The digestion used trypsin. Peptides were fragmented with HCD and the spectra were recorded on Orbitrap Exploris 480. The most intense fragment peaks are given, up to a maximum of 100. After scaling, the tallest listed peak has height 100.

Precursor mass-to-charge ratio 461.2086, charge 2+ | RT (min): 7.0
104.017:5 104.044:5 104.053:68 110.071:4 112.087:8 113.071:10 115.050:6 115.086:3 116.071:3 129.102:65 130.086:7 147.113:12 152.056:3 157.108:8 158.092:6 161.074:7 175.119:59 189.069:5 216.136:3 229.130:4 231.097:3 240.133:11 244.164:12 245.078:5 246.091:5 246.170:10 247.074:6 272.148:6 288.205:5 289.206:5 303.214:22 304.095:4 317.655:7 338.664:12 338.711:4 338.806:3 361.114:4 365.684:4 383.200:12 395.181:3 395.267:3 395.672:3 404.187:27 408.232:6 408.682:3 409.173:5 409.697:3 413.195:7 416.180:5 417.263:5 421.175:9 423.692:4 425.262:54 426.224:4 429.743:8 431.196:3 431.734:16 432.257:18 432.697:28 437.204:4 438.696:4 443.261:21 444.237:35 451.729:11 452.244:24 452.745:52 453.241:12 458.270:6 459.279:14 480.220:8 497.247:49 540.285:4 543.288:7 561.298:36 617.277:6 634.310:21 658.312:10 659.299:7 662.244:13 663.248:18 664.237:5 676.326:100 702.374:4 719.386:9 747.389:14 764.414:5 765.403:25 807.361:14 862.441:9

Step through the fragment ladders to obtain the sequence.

The precursor, m/z 461.2086 with charge state 2+, has neutral mass 920.403 Da.

y series, read from the C-terminus, starting from water plus a proton (19.018):
y1 175.119: +156.101 = R
y2 303.214: +128.095 = K
y3 432.257: +129.043 = E
y4 561.298: +129.041 = E
y5 676.326: +115.028 = D
y6 807.361: +131.035 = M
Between the last y ion and the whole peptide (MH+): 114.05 = perhaps N, or G + G

b ladder, read from the N-terminal end, beginning with a proton (1.007):
b? 115.050: +114.043 = perhaps N, or G + G
b? 246.091: +131.041 = M
b? 361.114: +115.023 = D

These steps get as far as [114.043 Da]MDEEKR, leaving the gaps open.

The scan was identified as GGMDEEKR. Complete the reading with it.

- GG: calculated 114.043, observed 114.043
Calculated mass 920.402 Da; observed 920.403 Da.

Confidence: 99%
Explained peaks: 175.119: y1; 303.214: y2; 432.257: y3; 561.298: y4; 676.326: y5; 338.664: y5++; 807.361: y6; 404.187: y6++; 432.697: y7++; 115.050: b2; 246.091: b3; 361.114: b4; 157.108: y1-H2O; 158.092: y1-NH3; 543.288: y4-H2O; 272.148: y4-H2O++; 658.312: y5-H2O; 659.299: y5-NH3; 395.181: y6-H2O++; 395.672: y6-NH3++; 423.692: y7-H2O++; 304.095: internal-GMD; 104.053: M immonium; 112.087: R-NH3 immonium
Probably mixed in: RPQDHIR (2+, m/z 461.26): 288.205: y2; 425.262: y3; 497.247: b4; 540.285: y4; 634.310: b5; 747.389: b6; 765.403: y6